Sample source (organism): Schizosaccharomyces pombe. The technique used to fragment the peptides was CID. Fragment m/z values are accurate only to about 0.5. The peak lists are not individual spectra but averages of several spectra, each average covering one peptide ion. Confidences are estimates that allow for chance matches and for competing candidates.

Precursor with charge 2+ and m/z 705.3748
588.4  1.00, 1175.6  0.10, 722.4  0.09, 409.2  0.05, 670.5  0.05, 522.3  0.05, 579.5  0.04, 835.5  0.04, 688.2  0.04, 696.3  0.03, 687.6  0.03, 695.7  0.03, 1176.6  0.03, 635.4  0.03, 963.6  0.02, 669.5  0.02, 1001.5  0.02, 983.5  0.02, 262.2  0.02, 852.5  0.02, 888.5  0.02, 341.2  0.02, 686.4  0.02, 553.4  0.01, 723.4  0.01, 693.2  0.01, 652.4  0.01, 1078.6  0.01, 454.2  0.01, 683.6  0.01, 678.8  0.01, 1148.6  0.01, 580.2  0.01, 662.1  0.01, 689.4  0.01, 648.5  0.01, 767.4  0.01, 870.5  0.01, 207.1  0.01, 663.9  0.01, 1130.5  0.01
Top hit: SFPDQISLLFSR (almost certain)
PTMs: none
Chemical formula: C65H100N16O19
Explained intensity: 81%
Backbone bonds with an ion: 8 of 11
Protein match: Probable nucleolar pre-ribosomal-associated protein 2 (urb2, Q09804)
Location: 133-144
Order not fixed by the main ion series: S1-F2, P3-D4, S11-R12
Peaks accounted for: {"409.2": "y3", "522.3": "y4", "579.5": "y10-H2O++", "588.4": "y10++", "635.4": "y5", "670.5": "b6-H2O", "688.2": "b6", "696.3": "precursor-H2O++", "722.4": "y6", "723.4": "y6 iso1", "835.5": "y7", "963.6": "y8", "1001.5": "b9", "1148.6": "b10", "1175.6": "y10", "1176.6": "y10 iso1"}